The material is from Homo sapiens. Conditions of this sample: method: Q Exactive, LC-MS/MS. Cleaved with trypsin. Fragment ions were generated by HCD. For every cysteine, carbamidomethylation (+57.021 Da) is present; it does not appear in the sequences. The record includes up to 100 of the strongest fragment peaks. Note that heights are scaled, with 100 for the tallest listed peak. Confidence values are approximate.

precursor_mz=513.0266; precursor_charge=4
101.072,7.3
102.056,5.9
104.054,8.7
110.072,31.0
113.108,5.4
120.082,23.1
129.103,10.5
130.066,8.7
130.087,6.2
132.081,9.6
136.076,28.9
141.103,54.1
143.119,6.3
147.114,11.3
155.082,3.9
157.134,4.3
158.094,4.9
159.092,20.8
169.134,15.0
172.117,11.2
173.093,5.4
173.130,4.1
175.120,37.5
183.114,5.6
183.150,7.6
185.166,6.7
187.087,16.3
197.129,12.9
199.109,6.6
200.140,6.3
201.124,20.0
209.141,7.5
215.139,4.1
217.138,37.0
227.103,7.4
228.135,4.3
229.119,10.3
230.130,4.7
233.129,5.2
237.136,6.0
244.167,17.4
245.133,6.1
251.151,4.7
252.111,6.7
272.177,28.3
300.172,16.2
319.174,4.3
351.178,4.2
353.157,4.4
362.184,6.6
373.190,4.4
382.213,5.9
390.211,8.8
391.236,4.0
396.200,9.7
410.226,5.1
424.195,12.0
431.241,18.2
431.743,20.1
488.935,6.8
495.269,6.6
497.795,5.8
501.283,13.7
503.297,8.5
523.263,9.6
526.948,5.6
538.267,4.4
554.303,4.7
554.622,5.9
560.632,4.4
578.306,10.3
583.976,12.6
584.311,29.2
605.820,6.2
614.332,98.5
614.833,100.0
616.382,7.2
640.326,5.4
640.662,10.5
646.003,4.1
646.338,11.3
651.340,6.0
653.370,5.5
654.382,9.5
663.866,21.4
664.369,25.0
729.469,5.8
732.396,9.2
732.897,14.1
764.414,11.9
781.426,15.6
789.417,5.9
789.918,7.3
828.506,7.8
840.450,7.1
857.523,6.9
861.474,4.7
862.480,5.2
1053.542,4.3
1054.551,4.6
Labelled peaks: 175.120 = y1 +R, 501.283 = y8^2, 614.332 = y10^2 +PE, 663.866 = y11^2 +V, 732.396 = y12^2 +H, 789.417 = y13^2 +N, 583.976 = y15^3 +AT, 646.003 = y16^3 +W, 300.172 = b2 +LW, 362.184 = b6^2, 158.094 = y1-17, 605.820 = y10-17^2, 272.177 = a2, 351.178 = internal NHV, 353.157 = internal TNH, 424.195 = internal ATNH, 102.056 = immonium E, 104.054 = immonium M, 110.072 = immonium H, 159.092 = immonium W, 614.833 = y10^2 13C, 664.369 = y11^2 13C, 732.897 = y12^2 13C, 789.918 = y13^2 13C
Best match: LWATNHVPEMVRPTLER
Reliability: confident, 99%
Modifications: none | Calculated monoisotopic mass: 2048.0626 Da | Explained intensity: 41% | Species: Homo sapiens | Measured neutral mass: 2048.077 Da | Order not shown by the fragments: A3-T4, P8-E9, M10-E16